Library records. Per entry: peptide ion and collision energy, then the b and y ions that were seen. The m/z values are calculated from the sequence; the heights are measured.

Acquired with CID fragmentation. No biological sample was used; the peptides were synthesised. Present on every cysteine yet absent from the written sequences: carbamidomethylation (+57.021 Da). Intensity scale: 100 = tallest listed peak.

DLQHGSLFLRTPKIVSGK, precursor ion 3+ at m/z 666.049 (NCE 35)
[204.134,1%] = y2
[229.118,4%] = b2
[252.163,1%] = y5^2+
[276.132,2%] = b5^2+
[291.166,5%] = y3
[316.211,1%] = y6^2+
[357.177,4%] = b3
[376.190,1%] = b7^2+
[390.235,5%] = y4
[415.261,3%] = y8^2+
[493.311,2%] = y9^2+
[494.236,7%] = b4
[503.319,2%] = y5
[506.267,3%] = b9^2+
[551.257,10%] = b5
[584.317,71%] = b10^2+
[623.388,21%] = y11^2+
[631.414,17%] = y6
[634.841,7%] = b11^2+
[638.289,25%] = b6
[679.930,3%] = y12^2+
[683.367,4%] = b12^2+
[723.446,12%] = y13^2+
[728.466,8%] = y7
[747.415,13%] = b13^2+
[751.956,50%] = y14^2+
[820.486,100%] = y15^2+
[829.514,7%] = y8
[853.491,21%] = b15^2+
[884.515,33%] = y16^2+
[897.007,4%] = b16^2+
[898.442,7%] = b8
[925.518,30%] = b17^2+
[941.057,1%] = y17^2+
[985.615,1%] = y9
[1011.526,1%] = b9
[1098.699,1%] = y10
[1167.627,1%] = b10
[1245.768,1%] = y11
[1268.675,1%] = b11
[1358.852,1%] = y12
[1493.822,1%] = b13
[1705.975,1%] = b15

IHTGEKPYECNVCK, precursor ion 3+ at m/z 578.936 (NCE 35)
[205.113,1%] = b4^2+
[251.150,23%] = b2
[269.635,1%] = b5^2+
[307.143,2%] = y2
[340.646,1%] = y5^2+
[352.198,2%] = b3
[382.208,1%] = b7^2+
[406.212,1%] = y3
[409.219,1%] = b4
[463.740,1%] = b8^2+
[486.699,1%] = y7^2+
[520.255,2%] = y4
[528.261,1%] = b9^2+
[535.226,63%] = y8^2+
[538.262,1%] = b5
[599.273,5%] = y9^2+
[608.277,1%] = b10^2+
[663.794,1%] = y10^2+
[665.298,1%] = b11^2+
[666.357,1%] = b6
[680.285,3%] = y5
[692.305,18%] = y11^2+
[714.832,2%] = b12^2+
[742.829,100%] = y12^2+
[763.410,1%] = b7
[794.848,4%] = b13^2+
[809.328,3%] = y6
[811.359,1%] = y13^2+
[926.473,1%] = b8
[972.391,1%] = y7
[1055.516,1%] = b9
[1069.444,6%] = y8
[1197.539,1%] = y9
[1215.546,1%] = b10
[1326.582,1%] = y10
[1329.589,1%] = b11
[1428.658,1%] = b12

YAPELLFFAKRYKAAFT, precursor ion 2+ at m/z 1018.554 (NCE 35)
[332.160,2%] = b3
[338.171,2%] = y3
[409.208,4%] = y4
[461.203,12%] = b4
[528.303,4%] = y9^2+
[537.303,20%] = y5
[574.287,26%] = b5
[668.874,5%] = b11^2+
[687.371,40%] = b6
[700.366,31%] = y6
[731.914,6%] = y12^2+
[750.406,10%] = b12^2+
[834.440,32%] = b7
[849.972,15%] = b14^2+
[852.977,4%] = y14^2+
[856.468,100%] = y7
[959.025,21%] = b16^2+
[981.508,25%] = b8
[984.562,56%] = y8
[1052.545,21%] = b9
[1055.600,67%] = y9
[1180.640,8%] = b10
[1202.668,65%] = y10
[1336.741,20%] = b11
[1349.736,68%] = y11
[1462.821,29%] = y12
[1499.805,9%] = b12
[1575.905,4%] = y13
[1627.900,6%] = b13
[1704.947,2%] = y14
[1769.974,1%] = b15
[1802.000,2%] = y15

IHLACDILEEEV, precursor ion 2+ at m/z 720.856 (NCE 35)
[247.129,3%] = y2
[251.150,1%] = b2
[355.668,1%] = b6^2+
[364.234,2%] = b3
[376.171,5%] = y3
[412.210,1%] = b7^2+
[435.271,2%] = b4
[505.214,7%] = y4
[533.273,7%] = b9^2+
[595.302,4%] = b5
[597.795,25%] = b10^2+
[618.298,13%] = y5
[662.316,100%] = b11^2+
[664.314,2%] = y11^2+
[710.329,5%] = b6
[731.382,1%] = y6
[823.413,37%] = b7
[846.409,2%] = y7
[936.497,52%] = b8
[1006.440,3%] = y8
[1065.540,46%] = b9
[1077.477,1%] = y9
[1190.561,1%] = y10
[1194.582,35%] = b10
[1323.625,4%] = b11
[1327.620,1%] = y11

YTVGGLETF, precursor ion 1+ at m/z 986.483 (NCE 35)
[364.187,2%] = b3
[396.177,4%] = y3
[421.208,2%] = b4
[478.230,4%] = b5
[509.261,4%] = y4
[566.282,9%] = y5
[591.314,31%] = b6
[623.304,41%] = y6
[720.356,99%] = b7
[722.372,100%] = y7
[821.404,86%] = b8
[823.420,6%] = y8

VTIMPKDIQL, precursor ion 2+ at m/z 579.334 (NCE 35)
[201.123,6%] = b2
[260.160,4%] = y2
[314.207,10%] = b3
[357.213,2%] = y6^2+
[373.245,1%] = y3
[393.215,1%] = b7^2+
[422.733,1%] = y7^2+
[445.248,28%] = b4
[449.757,3%] = b8^2+
[479.276,10%] = y8^2+
[488.271,1%] = y4
[513.786,100%] = b9^2+
[529.799,3%] = y9^2+
[542.301,1%] = b5
[616.366,1%] = y5
[670.396,1%] = b6
[713.419,65%] = y6
[785.423,2%] = b7
[844.460,16%] = y7
[898.507,18%] = b8
[957.544,17%] = y8
[1026.565,14%] = b9
[1058.591,1%] = y9

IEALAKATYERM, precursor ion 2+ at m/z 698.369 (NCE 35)
[243.134,15%] = b2
[306.159,7%] = y2
[314.171,26%] = b3
[349.216,1%] = b7^2+
[427.255,5%] = b4
[435.202,4%] = y3
[449.726,7%] = y7^2+
[481.271,1%] = b9^2+
[485.245,7%] = y8^2+
[498.292,9%] = b5
[541.787,10%] = y9^2+
[577.305,60%] = y10^2+
[598.265,14%] = y4
[623.843,23%] = b11^2+
[626.387,4%] = b6
[641.827,12%] = y11^2+
[699.313,1%] = y5
[770.350,100%] = y6
[798.472,4%] = b8
[898.445,65%] = y7
[961.535,2%] = b9
[969.482,58%] = y8
[1082.566,10%] = y9
[1090.578,4%] = b10
[1153.603,13%] = y10
[1246.679,1%] = b11
[1282.646,1%] = y11

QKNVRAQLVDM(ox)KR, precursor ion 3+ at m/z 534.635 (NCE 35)
[152.111,1%] = y2^2+
[175.119,15%] = y1
[186.106,1%] = b3^2+
[225.628,9%] = y3^2+
[257.161,1%] = b2
[283.142,4%] = y4^2+
[303.214,3%] = y2
[332.676,9%] = y5^2+
[349.209,3%] = b6^2+
[371.204,1%] = b3
[389.218,7%] = y6^2+
[413.238,1%] = b7^2+
[450.249,27%] = y3
[453.247,10%] = y7^2+
[469.780,2%] = b8^2+
[470.272,2%] = b4
[488.766,11%] = y8^2+
[519.314,4%] = b9^2+
[565.276,36%] = y4
[566.816,43%] = y9^2+
[576.828,5%] = b10^2+
[616.351,16%] = y10^2+
[626.373,1%] = b5
[650.346,2%] = b11^2+
[664.345,43%] = y5
[673.372,100%] = y11^2+
[697.410,2%] = b6
[714.393,12%] = b12^2+
[737.420,2%] = y12^2+
[777.429,16%] = y6
[825.469,1%] = b7
[905.487,2%] = y7
[938.553,1%] = b8
[976.524,2%] = y8
[1037.621,1%] = b9
[1152.648,1%] = b10
[1299.684,1%] = b11

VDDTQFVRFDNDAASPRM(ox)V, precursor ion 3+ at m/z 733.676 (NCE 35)
[211.115,1%] = y3^2+
[215.103,3%] = b2
[259.641,1%] = y4^2+
[265.122,1%] = y2
[303.157,2%] = y5^2+
[330.130,5%] = b3
[374.195,2%] = y7^2+
[421.223,2%] = y3
[431.177,9%] = b4
[481.241,6%] = b8^2+
[488.729,5%] = y9^2+
[518.276,64%] = y4
[546.243,12%] = y10^2+
[554.775,5%] = b9^2+
[559.236,12%] = b5
[605.308,85%] = y5
[612.288,20%] = b10^2+
[619.777,17%] = y11^2+
[669.310,15%] = b11^2+
[676.345,100%] = y6
[697.828,51%] = y12^2+
[706.304,37%] = b6
[726.823,2%] = b12^2+
[747.362,75%] = y13^2+
[747.382,75%] = y7
[762.342,50%] = b13^2+
[797.860,49%] = b14^2+
[805.373,21%] = b7
[820.896,72%] = y14^2+
[841.376,32%] = b15^2+
[862.409,18%] = y8
[884.925,32%] = y15^2+
[935.449,21%] = y16^2+
[961.474,15%] = b8
[967.953,6%] = b17^2+
[976.452,15%] = y9
[992.963,40%] = y17^2+
[1041.471,10%] = b18^2+
[1050.476,19%] = y18^2+
[1091.479,4%] = y10
[1108.542,8%] = b9
[1223.569,5%] = b10
[1238.547,4%] = y11
[1337.612,1%] = b11
[1394.648,1%] = y12
[1452.639,1%] = b12
[1523.676,1%] = b13
[1594.713,1%] = b14
[1681.745,1%] = b15